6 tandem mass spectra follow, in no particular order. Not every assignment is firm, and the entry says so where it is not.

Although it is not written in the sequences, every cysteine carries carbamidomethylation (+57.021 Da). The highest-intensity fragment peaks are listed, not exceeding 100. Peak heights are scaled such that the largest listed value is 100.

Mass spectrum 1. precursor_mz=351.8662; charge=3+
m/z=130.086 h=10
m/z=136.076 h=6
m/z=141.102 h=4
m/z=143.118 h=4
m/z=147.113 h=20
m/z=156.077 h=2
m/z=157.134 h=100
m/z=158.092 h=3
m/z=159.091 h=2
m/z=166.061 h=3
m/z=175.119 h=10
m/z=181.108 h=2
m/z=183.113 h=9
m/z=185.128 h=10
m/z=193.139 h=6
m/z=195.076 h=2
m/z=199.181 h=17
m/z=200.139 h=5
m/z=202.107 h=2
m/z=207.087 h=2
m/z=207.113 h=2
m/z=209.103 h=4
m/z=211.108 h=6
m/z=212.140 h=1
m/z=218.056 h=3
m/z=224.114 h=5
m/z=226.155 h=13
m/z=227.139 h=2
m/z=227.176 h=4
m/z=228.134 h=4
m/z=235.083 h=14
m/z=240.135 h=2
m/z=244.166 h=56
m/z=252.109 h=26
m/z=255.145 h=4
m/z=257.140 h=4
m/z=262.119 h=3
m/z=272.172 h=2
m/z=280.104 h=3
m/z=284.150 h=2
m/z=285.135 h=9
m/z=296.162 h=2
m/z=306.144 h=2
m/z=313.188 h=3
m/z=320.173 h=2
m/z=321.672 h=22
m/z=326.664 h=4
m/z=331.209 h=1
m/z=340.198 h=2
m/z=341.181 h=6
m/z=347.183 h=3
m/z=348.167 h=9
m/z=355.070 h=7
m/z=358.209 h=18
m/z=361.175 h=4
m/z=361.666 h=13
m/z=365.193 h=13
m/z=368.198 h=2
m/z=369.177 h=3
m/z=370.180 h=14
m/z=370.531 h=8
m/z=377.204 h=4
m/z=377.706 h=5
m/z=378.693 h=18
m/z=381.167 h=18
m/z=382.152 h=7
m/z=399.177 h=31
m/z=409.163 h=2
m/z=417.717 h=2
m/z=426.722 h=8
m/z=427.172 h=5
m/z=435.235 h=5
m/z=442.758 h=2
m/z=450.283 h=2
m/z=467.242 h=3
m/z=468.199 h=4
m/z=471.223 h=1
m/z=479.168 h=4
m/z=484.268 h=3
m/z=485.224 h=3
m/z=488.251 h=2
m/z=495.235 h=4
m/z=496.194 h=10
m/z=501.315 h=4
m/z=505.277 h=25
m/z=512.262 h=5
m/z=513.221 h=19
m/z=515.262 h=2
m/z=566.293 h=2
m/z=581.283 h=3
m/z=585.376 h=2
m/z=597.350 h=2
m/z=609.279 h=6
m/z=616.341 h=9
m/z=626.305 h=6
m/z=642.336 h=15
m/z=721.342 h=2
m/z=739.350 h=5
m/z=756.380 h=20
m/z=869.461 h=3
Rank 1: AIINHFNPK
ID confidence: secure, 99%
Fragment annotation: 147.113 y1, 244.166 y2, 358.209 y3, 505.277 y4, 642.336 y5, 321.672 y5 2+, 756.380 y6, 378.693 y6 2+, 869.461 y7, 435.235 y7 2+, 185.128 b2, 130.086 y1-NH3, 226.155 y2-H2O, 227.139 y2-NH3, 340.198 y3-H2O, 341.181 y3-NH3, 488.251 y4-NH3, 739.350 y6-NH3, 370.180 y6-NH3 2+, 426.722 y7-NH3 2+, 157.134 a2, 199.181 int(II-CO), 200.139 int(IN-CO), 224.114 int(NH-CO), 227.176 int(II), 228.134 int(IN), 252.109 int(NH), 257.140 int(HF-CO), 262.119 int(FN), 285.135 int(HF), 365.193 int(INH), 399.177 int(NHF), 512.262 int(INHF), 513.221 int(NHFN)

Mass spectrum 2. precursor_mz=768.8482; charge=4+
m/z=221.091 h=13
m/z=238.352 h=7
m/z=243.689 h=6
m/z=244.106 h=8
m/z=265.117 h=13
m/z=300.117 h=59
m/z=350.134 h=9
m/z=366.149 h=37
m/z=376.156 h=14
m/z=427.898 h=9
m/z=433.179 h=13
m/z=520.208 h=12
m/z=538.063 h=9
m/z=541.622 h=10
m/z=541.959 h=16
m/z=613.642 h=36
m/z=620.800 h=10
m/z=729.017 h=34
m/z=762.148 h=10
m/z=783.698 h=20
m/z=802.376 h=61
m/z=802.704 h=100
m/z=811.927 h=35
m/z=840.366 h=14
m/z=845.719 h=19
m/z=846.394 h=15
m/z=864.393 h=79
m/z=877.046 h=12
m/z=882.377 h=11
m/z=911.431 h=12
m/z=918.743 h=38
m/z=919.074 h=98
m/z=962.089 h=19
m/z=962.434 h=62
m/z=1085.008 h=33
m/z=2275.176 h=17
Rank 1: STEYGEGYACDTDLRGWYRFVGQGGAR with an M+1 precursor
ID confidence: uncertain, 60%
Fragment annotation: 811.927 y14 2+, 541.622 y14 3+, 613.642 y16 3+, 729.017 y19 3+, 802.376 y21 3+, 864.393 y23 3+, 918.743 y24 3+, 300.117 b3-H2O, 520.208 b5-H2O, 350.134 int(EYG), 541.959 y14 3+ iso1, 802.704 y21 3+ iso1, 919.074 y24 3+ iso1

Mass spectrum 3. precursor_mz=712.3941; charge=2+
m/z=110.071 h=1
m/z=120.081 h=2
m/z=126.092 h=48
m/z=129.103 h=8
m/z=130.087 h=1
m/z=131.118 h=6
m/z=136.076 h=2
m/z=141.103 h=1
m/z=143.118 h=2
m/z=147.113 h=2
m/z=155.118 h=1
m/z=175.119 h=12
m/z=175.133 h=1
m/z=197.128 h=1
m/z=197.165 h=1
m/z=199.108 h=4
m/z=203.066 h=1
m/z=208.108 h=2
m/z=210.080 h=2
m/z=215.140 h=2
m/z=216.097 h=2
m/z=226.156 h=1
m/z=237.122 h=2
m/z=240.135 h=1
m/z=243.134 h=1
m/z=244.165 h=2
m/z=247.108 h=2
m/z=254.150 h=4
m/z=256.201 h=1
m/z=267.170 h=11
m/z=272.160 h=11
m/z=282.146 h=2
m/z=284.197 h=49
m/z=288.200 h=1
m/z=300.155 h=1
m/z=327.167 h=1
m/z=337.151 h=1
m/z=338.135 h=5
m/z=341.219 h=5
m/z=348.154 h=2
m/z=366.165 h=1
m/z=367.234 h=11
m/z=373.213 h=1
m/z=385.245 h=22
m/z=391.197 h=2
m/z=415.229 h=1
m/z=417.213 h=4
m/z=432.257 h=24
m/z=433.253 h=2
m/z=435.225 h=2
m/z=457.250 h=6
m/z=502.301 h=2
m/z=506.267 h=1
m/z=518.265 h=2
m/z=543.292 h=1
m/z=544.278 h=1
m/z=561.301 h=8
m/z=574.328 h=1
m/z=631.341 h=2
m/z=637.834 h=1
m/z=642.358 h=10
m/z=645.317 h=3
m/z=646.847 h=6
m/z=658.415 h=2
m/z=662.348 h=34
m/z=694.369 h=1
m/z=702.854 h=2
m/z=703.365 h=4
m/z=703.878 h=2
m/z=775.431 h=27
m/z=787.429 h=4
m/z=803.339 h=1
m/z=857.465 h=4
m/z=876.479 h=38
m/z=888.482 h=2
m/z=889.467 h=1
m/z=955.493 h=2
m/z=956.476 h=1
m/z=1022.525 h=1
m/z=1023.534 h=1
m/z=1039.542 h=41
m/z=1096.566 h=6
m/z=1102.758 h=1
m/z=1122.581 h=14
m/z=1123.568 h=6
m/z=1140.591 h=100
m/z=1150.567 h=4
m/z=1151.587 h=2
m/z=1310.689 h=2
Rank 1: [Acetyl]-IKTYTITEGSLR
ID confidence: probable, 95%
Alternatives: IK[Acetyl]TYTITEGSLR (outside chance, 5%)
Too few site-determining ions to place the modification firmly.
Fragment annotation (top candidate): 175.119 y1, 288.200 y2, 432.257 y4, 561.301 y5, 662.348 y6, 775.431 y7, 876.479 y8, 1039.542 y9, 1140.591 y10, 284.197 b2, 385.245 b3, 415.229 y4-NH3, 543.292 y5-H2O, 544.278 y5-NH3, 645.317 y6-NH3, 1022.525 y9-NH3, 1122.581 y10-H2O, 1123.568 y10-NH3, 267.170 b2-NH3, 367.234 b3-H2O, 631.341 b5-H2O, 373.213 b6-NH3 2+, 256.201 a2, 703.878 precursor-NH3 2+, 197.128 int(TI-H2O), 215.140 int(TI), 348.154 int(TYT-H2O), 366.165 int(TYT), 136.076 imm. Y, 1023.534 y9-NH3 iso1

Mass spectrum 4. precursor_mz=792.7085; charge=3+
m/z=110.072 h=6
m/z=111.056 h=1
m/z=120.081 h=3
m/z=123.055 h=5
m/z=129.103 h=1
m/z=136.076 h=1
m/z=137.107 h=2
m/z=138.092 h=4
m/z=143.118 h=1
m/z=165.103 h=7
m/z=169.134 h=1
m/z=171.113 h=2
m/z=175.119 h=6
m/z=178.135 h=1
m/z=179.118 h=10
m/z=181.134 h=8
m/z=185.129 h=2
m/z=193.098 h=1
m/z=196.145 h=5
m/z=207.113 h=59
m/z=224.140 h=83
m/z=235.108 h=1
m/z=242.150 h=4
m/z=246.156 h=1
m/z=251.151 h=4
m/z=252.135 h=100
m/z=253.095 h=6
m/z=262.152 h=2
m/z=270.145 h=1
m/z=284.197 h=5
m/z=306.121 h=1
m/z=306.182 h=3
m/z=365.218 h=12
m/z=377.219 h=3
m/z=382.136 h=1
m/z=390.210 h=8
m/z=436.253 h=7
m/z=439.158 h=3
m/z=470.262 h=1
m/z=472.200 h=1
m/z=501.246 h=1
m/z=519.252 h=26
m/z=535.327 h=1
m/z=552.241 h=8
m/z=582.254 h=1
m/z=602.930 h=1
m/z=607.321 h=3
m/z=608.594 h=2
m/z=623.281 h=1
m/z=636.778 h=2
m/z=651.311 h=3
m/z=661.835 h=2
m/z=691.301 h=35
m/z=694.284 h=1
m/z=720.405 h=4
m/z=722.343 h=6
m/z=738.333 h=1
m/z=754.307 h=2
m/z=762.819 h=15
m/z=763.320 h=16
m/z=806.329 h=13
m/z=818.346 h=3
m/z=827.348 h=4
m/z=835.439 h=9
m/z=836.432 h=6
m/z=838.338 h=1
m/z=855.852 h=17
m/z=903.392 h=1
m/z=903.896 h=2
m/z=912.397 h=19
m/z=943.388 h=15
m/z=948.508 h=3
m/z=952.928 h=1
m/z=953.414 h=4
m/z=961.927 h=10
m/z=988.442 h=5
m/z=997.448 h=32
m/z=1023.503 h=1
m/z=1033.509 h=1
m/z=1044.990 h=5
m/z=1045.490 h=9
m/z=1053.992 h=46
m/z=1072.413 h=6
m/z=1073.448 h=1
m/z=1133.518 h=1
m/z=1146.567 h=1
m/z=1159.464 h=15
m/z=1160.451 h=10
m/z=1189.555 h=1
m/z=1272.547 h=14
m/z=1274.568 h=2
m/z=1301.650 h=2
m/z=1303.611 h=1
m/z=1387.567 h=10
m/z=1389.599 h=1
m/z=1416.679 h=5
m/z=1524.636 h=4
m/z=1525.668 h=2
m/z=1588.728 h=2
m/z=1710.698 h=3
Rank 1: [Acetyl]-NLIAVLGEHDLSEHDGDEQSR
ID confidence: secure, 99%
Fragment annotation: 175.119 y1, 262.152 y2, 390.210 y3, 519.252 y4, 691.301 y6, 806.329 y7, 943.388 y8, 472.200 y8 2+, 1159.464 y10, 1272.547 y11, 636.778 y11 2+, 1387.567 y12, 1524.636 y13, 762.819 y13 2+, 827.348 y14 2+, 1710.698 y15, 855.852 y15 2+, 912.397 y16 2+, 961.927 y17 2+, 997.448 y18 2+, 1053.992 y19 2+, 270.145 b2, 501.246 y4-H2O, 754.307 y13-NH3 2+, 903.392 y16-H2O 2+, 952.928 y17-H2O 2+, 953.414 y17-NH3 2+, 988.442 y18-H2O 2+, 1044.990 y19-H2O 2+, 252.135 b2-H2O, 365.218 b3-H2O, 436.253 b4-H2O, 535.327 b5-H2O, 242.150 a2, 143.118 int(AV-CO), 171.113 int(AV), 185.129 int(IA), 253.095 int(HD), 284.197 int(IAV), 382.136 int(EHD), 439.158 int(GEHD), 110.072 imm. H, 763.320 y13 2+ iso1, 903.896 y16-H2O 2+ iso1, 1045.490 y19-H2O 2+ iso1

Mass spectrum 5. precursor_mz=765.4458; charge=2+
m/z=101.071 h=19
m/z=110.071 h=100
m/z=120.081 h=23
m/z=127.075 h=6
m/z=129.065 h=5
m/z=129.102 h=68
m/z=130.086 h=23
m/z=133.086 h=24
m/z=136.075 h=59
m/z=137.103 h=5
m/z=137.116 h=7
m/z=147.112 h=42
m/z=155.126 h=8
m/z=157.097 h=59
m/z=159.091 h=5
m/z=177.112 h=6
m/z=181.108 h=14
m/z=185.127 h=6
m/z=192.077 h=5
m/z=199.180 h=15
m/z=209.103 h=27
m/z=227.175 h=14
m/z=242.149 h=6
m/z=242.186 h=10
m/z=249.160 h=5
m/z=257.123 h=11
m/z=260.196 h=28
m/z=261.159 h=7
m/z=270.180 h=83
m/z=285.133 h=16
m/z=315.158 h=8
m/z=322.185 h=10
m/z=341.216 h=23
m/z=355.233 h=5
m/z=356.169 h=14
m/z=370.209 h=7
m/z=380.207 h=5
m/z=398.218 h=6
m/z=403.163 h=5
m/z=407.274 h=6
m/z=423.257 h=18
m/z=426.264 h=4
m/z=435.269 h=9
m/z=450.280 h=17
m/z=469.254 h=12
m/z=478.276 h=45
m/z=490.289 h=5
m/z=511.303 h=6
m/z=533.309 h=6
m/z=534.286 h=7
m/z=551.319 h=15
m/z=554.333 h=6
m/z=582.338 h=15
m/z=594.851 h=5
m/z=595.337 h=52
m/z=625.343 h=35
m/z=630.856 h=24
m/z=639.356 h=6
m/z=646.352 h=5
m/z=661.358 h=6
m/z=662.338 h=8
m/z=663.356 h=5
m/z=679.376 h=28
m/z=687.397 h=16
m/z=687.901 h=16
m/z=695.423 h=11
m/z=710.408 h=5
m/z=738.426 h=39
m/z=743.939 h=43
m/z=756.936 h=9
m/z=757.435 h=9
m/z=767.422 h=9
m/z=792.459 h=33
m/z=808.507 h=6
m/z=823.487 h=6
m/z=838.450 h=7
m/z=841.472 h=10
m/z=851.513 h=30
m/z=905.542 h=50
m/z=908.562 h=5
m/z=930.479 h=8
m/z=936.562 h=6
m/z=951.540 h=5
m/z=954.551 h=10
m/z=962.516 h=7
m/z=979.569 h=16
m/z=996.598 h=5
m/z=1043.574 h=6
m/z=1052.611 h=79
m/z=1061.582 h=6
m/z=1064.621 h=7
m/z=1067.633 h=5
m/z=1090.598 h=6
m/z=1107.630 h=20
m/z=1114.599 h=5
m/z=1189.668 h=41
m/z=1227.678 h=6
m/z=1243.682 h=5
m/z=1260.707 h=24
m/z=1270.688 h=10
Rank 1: [Carbamyl]-IIAHFLIQQYLK
ID confidence: secure, 99%
Fragment annotation: 147.112 y1, 260.196 y2, 423.257 y3, 551.319 y4, 679.376 y5, 792.459 y6, 905.542 y7, 1052.611 y8, 1189.668 y9, 595.337 y9 2+, 1260.707 y10, 630.856 y10 2+, 687.397 y11 2+, 157.097 b1, 270.180 b2, 341.216 b3, 478.276 b4, 625.343 b5, 738.426 b6, 851.513 b7, 426.264 b7 2+, 979.569 b8, 490.289 b8 2+, 1107.630 b9, 1270.688 b10, 130.086 y1-NH3, 533.309 y4-H2O, 534.286 y4-NH3, 1243.682 y10-NH3, 1090.598 b9-NH3, 129.102 a1, 242.186 a2, 450.280 a4, 756.936 precursor-NH3 2+, 181.108 int(AH-CO), 185.127 int(IA), 199.180 int(LI-CO), 209.103 int(AH), 227.175 int(LI), 242.149 int(IQ), 257.123 int(QQ), 261.159 int(FL), 285.133 int(HF), 322.185 int(IAH), 355.233 int(LIQ), 356.169 int(AHF), 370.209 int(IQQ), 398.218 int(HFL), 469.254 int(IAHF), 511.303 int(HFLI), 101.071 imm. Q, 110.071 imm. H, 120.081 imm. F, 136.075 imm. Y, 687.901 y11 2+ iso1, 757.435 precursor-NH3 2+ iso1

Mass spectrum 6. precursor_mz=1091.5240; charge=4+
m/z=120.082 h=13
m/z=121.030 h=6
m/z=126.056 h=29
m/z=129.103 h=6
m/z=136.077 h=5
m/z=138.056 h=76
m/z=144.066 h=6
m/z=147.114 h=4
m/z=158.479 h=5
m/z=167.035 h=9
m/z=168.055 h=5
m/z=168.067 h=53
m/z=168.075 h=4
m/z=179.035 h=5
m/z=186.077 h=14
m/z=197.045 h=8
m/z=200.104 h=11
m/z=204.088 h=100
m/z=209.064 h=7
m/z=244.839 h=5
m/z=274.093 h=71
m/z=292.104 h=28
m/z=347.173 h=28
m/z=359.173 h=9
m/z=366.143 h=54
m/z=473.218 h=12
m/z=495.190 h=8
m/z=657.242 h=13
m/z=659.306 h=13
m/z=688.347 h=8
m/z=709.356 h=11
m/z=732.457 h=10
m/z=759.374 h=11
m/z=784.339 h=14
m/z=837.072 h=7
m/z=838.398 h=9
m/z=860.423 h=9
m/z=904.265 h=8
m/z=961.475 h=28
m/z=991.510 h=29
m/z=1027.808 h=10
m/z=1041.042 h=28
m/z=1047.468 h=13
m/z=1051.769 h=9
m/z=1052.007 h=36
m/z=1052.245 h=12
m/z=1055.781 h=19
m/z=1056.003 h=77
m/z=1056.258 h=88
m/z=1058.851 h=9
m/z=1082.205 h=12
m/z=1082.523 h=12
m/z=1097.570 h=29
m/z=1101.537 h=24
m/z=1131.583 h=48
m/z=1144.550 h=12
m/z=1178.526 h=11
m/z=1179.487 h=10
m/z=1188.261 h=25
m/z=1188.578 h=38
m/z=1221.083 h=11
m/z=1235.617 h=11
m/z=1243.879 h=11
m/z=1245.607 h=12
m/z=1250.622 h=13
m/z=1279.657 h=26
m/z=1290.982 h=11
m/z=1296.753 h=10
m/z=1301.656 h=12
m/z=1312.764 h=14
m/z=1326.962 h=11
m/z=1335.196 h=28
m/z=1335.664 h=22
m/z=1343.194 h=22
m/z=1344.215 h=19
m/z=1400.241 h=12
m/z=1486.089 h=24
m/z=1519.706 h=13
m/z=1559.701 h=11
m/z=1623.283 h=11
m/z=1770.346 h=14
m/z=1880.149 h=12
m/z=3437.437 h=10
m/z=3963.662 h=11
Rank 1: AAPFNNWMEGAMEDLQDTFIVHTIEEIQGLTTAHEQFK with an M+1 precursor
ID confidence: probable, 90%
Fragment annotation: 147.114 y1, 688.347 y5, 759.374 y6, 860.423 y7, 961.475 y8, 1131.583 y10, 991.510 y17 2+, 1041.042 y18 2+, 1097.570 y19 2+, 1343.194 y23 2+, 1082.205 y28 3+, 129.103 y1-H2O, 784.339 b7-NH3, 120.082 imm. F

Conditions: The sample material stems from Homo sapiens. enzyme=trypsin. Method used for fragmentation: HCD.